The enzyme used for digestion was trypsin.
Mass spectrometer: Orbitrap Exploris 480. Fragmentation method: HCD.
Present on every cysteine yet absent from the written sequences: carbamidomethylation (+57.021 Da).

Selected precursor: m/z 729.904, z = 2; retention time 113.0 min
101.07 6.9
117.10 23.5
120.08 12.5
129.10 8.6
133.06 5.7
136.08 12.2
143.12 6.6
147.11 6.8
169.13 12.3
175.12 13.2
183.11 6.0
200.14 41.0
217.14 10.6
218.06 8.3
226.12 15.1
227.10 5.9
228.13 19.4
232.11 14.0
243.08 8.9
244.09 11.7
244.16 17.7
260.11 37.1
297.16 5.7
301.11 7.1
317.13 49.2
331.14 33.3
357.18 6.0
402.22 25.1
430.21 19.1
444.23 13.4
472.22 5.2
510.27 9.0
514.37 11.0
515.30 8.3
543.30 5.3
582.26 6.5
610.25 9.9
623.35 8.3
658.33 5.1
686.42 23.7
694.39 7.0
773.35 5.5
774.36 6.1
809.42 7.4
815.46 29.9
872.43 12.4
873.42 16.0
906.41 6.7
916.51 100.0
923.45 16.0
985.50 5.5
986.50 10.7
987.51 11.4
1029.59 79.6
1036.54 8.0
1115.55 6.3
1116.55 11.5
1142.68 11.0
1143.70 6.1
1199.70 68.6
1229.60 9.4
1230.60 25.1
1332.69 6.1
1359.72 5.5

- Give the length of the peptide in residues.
  13 residues long.

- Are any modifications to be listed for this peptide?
  None to report.

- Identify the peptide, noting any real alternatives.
  VCGLLTEGDLLLR [very strong, 99%]

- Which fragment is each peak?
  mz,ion
175.12,y1
218.06,int CG
232.11,a2
260.11,b2
317.13,b3
331.14,int CGL
402.22,a4
430.21,b4
444.23,int CGLL
514.37,y4
515.30,y9^2
543.30,b5
686.42,y6
815.46,y7
916.51,y8
1029.59,y9
1142.68,y10
1199.70,y11
1359.72,y12

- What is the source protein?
  CBS domain-containing protein (pRL90009, Q1M8W5, Rhizobium johnstonii), residues 44 to 56.

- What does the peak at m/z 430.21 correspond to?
  m/z 430.21 = b4; the first 4 residues (VCGL), charge 1+.

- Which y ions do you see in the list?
  y1, y4, y6, y7, y8, y9, y10, y11 and y12.

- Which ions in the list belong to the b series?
  b2, b3, b4 and b5.